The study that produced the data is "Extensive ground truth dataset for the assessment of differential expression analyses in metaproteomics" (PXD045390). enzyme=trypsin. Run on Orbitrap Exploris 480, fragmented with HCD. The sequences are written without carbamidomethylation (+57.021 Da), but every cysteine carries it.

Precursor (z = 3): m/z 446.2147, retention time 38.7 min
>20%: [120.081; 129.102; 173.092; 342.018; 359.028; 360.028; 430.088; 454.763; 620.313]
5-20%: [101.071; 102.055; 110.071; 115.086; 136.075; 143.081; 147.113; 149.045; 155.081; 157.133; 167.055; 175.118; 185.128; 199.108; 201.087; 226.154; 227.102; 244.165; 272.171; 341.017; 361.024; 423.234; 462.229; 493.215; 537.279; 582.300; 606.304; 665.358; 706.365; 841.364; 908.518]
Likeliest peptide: M[+15.9949]NETPKPNSFR (confidence 90%)
Modifications: oxidation on M1 | Elemental formula: C56H89N17O19S | Calculated monoisotopic mass: 1335.6241 Da | Error: -1.4 ppm | Share of listed intensity explained: 13% | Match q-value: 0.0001 | Order taken from the database: M1-T4, P5-K6, P7-F10
Explained peaks: 175.118: y1+; 620.313: y5+; 423.234: y7++; 102.055: Imm-E; 120.081: Imm-F